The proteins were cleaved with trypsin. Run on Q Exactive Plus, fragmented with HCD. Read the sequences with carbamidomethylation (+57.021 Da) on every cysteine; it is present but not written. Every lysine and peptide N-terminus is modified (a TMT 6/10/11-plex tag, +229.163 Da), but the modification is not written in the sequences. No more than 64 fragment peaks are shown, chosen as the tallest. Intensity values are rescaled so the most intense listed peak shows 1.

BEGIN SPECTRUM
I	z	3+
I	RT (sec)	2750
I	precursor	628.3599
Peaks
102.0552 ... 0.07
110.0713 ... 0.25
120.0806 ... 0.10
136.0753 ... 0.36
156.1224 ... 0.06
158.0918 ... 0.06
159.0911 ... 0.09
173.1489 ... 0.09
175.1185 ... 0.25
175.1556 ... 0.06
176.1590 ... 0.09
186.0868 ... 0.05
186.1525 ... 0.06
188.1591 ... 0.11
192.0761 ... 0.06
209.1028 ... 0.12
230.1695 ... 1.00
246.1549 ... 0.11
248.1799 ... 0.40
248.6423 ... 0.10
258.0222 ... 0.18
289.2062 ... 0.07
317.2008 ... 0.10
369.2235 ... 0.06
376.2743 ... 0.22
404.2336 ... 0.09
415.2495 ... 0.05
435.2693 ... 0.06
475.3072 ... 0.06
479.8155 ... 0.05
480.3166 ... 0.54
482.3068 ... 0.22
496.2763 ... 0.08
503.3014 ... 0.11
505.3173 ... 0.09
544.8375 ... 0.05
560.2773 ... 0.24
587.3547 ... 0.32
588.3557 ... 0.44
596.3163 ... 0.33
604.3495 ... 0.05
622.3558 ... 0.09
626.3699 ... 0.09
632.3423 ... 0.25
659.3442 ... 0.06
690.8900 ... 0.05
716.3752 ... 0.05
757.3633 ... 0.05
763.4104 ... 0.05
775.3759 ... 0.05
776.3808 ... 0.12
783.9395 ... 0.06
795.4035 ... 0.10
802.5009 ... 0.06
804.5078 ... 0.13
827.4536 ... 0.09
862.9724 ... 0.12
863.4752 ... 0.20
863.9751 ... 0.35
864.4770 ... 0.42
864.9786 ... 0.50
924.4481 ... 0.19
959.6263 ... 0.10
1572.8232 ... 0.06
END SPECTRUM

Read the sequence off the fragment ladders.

The 3+ precursor ion, m/z 628.3599, has neutral mass 1882.058 Da.

y ions read from the C-terminal end; the starting point is water plus a proton (19.018):
y1 376.2743: +357.2565 = K(+229.16)
y2 505.3173: +129.0430 = E
y4 959.6263: +454.3090 = a gap consistent with K(+229.16) + P
Difference between MH+ and the last y ion: 923.44 = a gap, not read here

b ladder, read from the N-terminal end, beginning with a proton (1.007):
b1 317.2008: +316.1935 = S with the terminal +229.16
b2 404.2336: +87.0328 = S
b3 503.3014: +99.0678 = V
b4 632.3423: +129.0409 = E
b5 795.4035: +163.0612 = Y
b6 924.4481: +129.0446 = E

What the steps support is SSVEYE[454.3090 Da]EK; they leave the rest open.

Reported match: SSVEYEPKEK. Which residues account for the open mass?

454.3090 Da is PK[TMT6plex], whose residues add up to 454.311.
The peptide's calculated mass is 1882.066 Da.

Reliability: almost certain, 99%
Annotated peaks: 102.0552 (imm(E)); 136.0753 (imm(Y)); 230.1695 (intact tag); 289.2062 (a1); 317.2008 (b1); 376.2743 (y1); 404.2336 (b2); 475.3072 (a3); 480.3166 (y4++); 503.3014 (b3); 505.3173 (y2); 544.8375 (y5++); 604.3495 (a4); 622.3558 (precursor-H2O+++); 626.3699 (y6++); 632.3423 (b4); 690.8900 (y7++); 783.9395 (y9++); 795.4035 (b5); 924.4481 (b6); 959.6263 (y4)